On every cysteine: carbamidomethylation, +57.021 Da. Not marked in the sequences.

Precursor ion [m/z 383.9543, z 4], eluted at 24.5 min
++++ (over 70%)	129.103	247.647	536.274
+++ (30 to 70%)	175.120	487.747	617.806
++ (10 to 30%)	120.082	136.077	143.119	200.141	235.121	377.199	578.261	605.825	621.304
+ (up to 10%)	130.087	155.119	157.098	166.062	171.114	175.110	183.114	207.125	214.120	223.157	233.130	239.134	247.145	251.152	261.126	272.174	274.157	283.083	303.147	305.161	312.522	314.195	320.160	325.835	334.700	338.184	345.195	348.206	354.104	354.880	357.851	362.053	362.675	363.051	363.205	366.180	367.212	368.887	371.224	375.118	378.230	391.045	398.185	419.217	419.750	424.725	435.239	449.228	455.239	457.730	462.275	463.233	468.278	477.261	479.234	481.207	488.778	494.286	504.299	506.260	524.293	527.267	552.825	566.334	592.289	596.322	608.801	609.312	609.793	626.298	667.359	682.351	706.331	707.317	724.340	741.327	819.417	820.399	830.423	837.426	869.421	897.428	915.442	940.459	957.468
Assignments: 536.274 y8²⁺, 247.647 y3²⁺, 617.806 y9²⁺, 487.747 y7²⁺, 175.120 y1, 136.077 imm Y, 235.121 PH internal, 200.141 AK internal, 143.119 a2, 578.261 PHIDD internal, 609.312 y4, 419.217 y6²⁺, 363.205 AKY internal, 305.161 y4²⁺, 494.286 y3, 239.134 y3-NH3²⁺, 479.234 y7-NH3²⁺, 171.114 b2, 481.207 HIDD internal, 527.267 y8-H2O²⁺, 207.125 PH-CO internal, 820.399 y6-NH3, 463.233 PHID internal, 837.426 y6, 724.340 y5, 741.327 PHIDDY internal, 357.851 y8³⁺, 223.157 HI-CO internal, 608.801 y9-H2O²⁺, 398.185 YPH internal, 251.152 HI internal, 707.317 y5-NH3, 261.126 YP internal, 366.180 HID internal, 477.261 y3-NH3, 362.675 y5²⁺, 314.195 y2-NH3, 592.289 y4-NH3, 957.468 y7-NH3, 348.206 PHI internal, 706.331 y5-H2O, 819.417 y6-H2O, 233.130 YP-CO internal, 462.275 b4
Leading candidate: VAKYPHIDDYRR [secure]
Elemental formula: C69H105N21O19 | Calculated mass: 1531.7896 Da | Mass error: -1.0 ppm | Explained intensity: 61% | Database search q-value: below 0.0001 | Protein match: Proteasome activator complex subunit 3 isoform X1 (LOC113498463, A0A7E5W0X8) | Position in protein: 190-201 | Neutral mass: 1531.788 Da | Order not fixed by the main ion series: V1-A2, Y10-R11

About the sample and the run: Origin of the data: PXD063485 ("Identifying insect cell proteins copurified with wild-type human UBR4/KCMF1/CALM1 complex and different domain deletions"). The analysed material came from Trichoplusia ni. Recorded for this sample: strain: High Five cells; material: purified recombinant human UBR4/KCMF1/CALM1 complex with copurified insect proteins; extract: HisTrap affinity and size-exclusion purification. The enzyme used for digestion was trypsin. The instrument in this experiment was Orbitrap Exploris 480; ions were fragmented by HCD.